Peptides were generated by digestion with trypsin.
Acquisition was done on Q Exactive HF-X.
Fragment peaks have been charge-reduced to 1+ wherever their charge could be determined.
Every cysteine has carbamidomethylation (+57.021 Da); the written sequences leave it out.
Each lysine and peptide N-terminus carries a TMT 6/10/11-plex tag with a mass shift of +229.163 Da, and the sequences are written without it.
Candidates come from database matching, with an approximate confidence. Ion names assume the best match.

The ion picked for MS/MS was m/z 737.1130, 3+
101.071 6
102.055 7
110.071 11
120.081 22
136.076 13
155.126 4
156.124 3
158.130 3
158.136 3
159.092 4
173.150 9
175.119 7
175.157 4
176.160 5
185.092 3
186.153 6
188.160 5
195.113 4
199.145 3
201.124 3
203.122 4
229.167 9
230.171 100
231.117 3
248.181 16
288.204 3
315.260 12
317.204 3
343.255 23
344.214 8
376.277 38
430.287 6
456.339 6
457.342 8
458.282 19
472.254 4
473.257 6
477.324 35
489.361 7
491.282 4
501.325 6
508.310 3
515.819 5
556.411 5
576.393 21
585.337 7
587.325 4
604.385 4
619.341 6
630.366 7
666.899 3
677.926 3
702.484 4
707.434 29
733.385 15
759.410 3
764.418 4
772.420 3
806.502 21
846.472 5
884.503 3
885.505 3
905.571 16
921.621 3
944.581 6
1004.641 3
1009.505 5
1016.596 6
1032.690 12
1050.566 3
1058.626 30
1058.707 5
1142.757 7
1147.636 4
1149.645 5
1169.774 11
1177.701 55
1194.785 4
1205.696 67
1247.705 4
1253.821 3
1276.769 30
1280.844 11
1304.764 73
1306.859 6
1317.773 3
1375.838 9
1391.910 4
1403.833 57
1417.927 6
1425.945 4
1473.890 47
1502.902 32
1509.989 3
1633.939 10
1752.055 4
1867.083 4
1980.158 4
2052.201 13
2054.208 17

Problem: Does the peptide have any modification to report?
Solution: No modification to report.

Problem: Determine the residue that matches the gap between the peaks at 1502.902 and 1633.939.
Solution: The residue mass of methionine (M) is 131.040, which matches the gap of 131.037.

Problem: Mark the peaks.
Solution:
376.28  y1 +K
477.32  y2 +T
576.39  y3 +V
707.43  y4 +M
806.50  y5 +V
905.57  y6 +V
1004.64  y7 +V
1752.06  y11
1867.08  y12 +D
343.26  b1 +I
458.28  b2 +D
587.33  b3 +E
944.58  b4 +K
1058.63  b5 +N
1205.70  b6 +F
1304.76  b7 +V
1403.83  b8 +V
1502.90  b9 +V
1633.94  b10 +M
315.26  a1
430.29  a2
1177.70  a6
1276.77  a7
1375.84  a8
199.15  internal-VV
201.12  internal-VT
203.12  internal-VM-CO
231.12  internal-VM
102.06  imm E
120.08  imm F
230.17  cleaved tag

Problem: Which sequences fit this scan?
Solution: IDEKNFVVVMVTK
How sure: secure

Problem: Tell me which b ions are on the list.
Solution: b1, b2, b3, b4, b5, b6, b7, b8, b9 and b10.